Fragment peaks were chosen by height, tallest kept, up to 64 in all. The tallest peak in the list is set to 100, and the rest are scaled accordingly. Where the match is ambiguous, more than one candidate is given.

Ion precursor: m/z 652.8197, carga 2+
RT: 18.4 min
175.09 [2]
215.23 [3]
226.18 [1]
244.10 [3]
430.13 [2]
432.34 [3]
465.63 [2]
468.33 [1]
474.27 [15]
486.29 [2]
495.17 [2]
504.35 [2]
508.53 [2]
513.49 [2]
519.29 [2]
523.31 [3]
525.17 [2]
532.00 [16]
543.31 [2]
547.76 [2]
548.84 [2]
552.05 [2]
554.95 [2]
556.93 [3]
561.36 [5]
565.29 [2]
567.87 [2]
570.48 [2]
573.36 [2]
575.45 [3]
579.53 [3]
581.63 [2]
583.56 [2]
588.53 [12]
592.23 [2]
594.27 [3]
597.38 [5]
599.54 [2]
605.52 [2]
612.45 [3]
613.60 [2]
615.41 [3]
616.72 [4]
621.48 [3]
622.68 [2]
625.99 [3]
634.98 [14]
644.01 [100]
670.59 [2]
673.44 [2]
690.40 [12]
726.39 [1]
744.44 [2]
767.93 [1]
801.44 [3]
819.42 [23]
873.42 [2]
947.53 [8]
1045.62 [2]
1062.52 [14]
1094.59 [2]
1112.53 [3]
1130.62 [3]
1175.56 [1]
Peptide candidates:
#1 ELDKEEEKER [0.99]
Modified residues: none
Molecular formula: C53H89N15O23
Calculated mass: 1303.6256 Da
Precursor mass error: -0.6 ppm
Intensity explained: 70%
Bond coverage: 8 of 9
Precursor neutral mass: 1303.625 Da
Order taken from the database: K8-E9
Ions assigned: 175.09 [y1], 432.34 [y3], 561.36 [y4], 690.40 [y5], 819.42 [y6], 947.53 [y7], 474.27 [y7^2], 1062.52 [y8], 532.00 [y8^2], 588.53 [y9^2], 486.29 [b4], 615.41 [b5], 744.44 [b6], 873.42 [b7], 1130.62 [b9], 543.31 [y4-18], 801.44 [y6-18], 468.33 [b4-18], 597.38 [b5-18], 726.39 [b6-18], 1112.53 [b9-18], 215.23 [a2], 644.01 [parent-18^2]

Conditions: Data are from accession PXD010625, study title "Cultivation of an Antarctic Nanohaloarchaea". The peptides result from digestion with trypsin. Instrument: Orbitrap Fusion Lumos. Fragment tolerance: 0.5 m/z.